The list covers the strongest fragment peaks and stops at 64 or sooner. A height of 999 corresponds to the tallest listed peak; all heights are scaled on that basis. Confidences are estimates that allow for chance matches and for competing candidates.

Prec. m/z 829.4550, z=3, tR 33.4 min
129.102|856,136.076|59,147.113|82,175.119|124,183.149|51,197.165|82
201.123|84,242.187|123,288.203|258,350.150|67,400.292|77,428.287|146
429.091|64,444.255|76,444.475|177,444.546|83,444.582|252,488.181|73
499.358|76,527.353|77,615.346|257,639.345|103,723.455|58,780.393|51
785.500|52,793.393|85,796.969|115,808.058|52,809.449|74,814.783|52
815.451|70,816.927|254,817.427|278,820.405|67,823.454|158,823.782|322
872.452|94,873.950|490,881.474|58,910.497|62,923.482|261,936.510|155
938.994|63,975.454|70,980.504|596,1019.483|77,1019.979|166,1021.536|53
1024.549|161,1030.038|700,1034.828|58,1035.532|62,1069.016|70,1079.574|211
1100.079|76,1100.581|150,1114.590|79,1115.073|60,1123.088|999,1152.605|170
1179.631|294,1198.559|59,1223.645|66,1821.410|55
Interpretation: KISVVNVNPTNIRPHSDTPEIR
How sure: firm, 99%
Next best: n/a
Mods: none
Elemental formula: C107H180N34O34
Calculated mass: 2485.3401 Da
Explained intensity: 60%
Protein match: TRAF2 and NCK-interacting protein kinase (TNIK, Q9UKE5)
Species: Homo sapiens
Order not shown by the fragments: P9-D17, T18-E20
Marked peaks: 175.119 (y1) | 288.203 (y2) | 615.346 (y5) | 816.927 (y14++) | 873.950 (y15++) | 923.482 (y16++) | 980.504 (y17++) | 1030.038 (y18++) | 1079.574 (y19++) | 1123.088 (y20++) | 1179.631 (y21++) | 242.187 (b2) | 428.287 (b4) | 527.353 (b5) | 936.510 (b17++) | 1100.079 (b20++) | 400.292 (a4) | 499.358 (a5) | 823.454 (p-H2O+++) | 823.782 (p-NH3+++) | 201.123 (IS internal) | 817.427 (y14++ iso1) | 1100.581 (b20++ iso1)

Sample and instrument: Organism: Homo sapiens. Sample details: clinical group: histologically normal; time: fetal; material: brain; extract: SDS-PAGE gel protein fractionation; method: gel fractionation, LTQ Orbitrap Velos; fraction: 06. Protease: trypsin. How were the ions fragmented? By HCD.